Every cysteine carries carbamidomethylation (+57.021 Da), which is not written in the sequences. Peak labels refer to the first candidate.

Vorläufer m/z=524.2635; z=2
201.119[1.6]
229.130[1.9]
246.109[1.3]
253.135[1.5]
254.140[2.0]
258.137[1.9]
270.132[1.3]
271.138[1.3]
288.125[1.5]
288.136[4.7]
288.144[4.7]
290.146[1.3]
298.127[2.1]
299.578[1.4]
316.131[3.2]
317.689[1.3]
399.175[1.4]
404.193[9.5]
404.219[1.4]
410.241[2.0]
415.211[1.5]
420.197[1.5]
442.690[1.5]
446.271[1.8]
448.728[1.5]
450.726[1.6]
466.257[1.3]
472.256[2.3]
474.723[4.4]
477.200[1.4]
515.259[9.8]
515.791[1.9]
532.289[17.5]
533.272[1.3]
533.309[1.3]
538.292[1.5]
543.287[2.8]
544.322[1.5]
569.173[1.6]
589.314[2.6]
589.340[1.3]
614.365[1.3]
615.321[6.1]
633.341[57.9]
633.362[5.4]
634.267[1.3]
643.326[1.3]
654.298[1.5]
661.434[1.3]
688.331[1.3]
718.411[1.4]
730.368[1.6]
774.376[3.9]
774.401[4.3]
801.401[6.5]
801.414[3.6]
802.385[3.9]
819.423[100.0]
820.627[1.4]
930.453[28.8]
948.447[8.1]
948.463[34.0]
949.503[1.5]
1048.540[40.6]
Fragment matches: 258.137 (y4-NH3++), 288.136 (int WT), 290.146 (y2), 316.131 (int EW), 404.193 (y3), 474.723 (y7++), 515.259 (precursor-H2O++), 532.289 (y4), 615.321 (y5-H2O), 633.341 (y5), 801.401 (y6-H2O), 802.385 (y6-NH3), 819.423 (y6), 930.453 (y7-H2O), 948.447 (y7)
Peptide matches:
1. VEWTKNDR, very high, 99%
PTMs: none; Matched intensity: 62%; Bonds covered: 6 of 7; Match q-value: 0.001; Measured neutral mass: 1046.512 Da; Stretches of unproven order: D7-R8

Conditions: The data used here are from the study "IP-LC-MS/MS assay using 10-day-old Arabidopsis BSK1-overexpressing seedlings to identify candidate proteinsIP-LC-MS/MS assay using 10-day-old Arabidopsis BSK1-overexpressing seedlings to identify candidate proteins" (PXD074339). The sample was taken from Arabidopsis thaliana. The sample: material: seedlings; time: 10 days; extract: anti-GFP immunoprecipitation. Digestion: trypsin. Instrument: timsTOF Pro; fragmentation: CID.